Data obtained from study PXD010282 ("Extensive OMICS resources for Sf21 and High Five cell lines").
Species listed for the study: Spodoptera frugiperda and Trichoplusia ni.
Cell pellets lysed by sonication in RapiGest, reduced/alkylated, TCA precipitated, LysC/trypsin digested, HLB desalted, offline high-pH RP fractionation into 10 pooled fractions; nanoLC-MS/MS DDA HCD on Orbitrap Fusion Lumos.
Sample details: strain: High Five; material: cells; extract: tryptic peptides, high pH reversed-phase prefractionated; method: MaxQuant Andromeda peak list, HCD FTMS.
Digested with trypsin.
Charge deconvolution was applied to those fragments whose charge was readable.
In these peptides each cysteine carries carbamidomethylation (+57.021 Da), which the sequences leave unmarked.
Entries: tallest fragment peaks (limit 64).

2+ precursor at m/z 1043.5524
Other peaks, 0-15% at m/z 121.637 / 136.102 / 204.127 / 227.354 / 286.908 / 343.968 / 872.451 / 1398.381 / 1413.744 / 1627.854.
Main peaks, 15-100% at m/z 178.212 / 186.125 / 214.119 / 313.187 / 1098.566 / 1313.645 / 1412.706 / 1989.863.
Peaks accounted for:
872.45,y8
1098.57,y10
1313.65,y12
1412.71,y13
214.12,b2
313.19,b3
186.13,a2
Suggested sequence: NVVFTIVSQPEPYHASVAK
Chance of being right: 0.90
Modified residues: none; Molecular formula: C96H148N24O28; Monoisotopic mass: 2085.0895 Da; Mass error: +0.4 ppm; Share of listed intensity explained: 63%; Bond coverage: 6 of 18; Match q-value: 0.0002; Source protein: Beta-1,3-glucosyltransferase isoform X2 (LOC113508822, A0A7E5X3H9); Protein's organism: Trichoplusia ni; Observed mass: 2085.090 Da; Residues whose order the peaks leave open: N1-V2, F4-I6, S8-Q9, P10-E11, P12-K19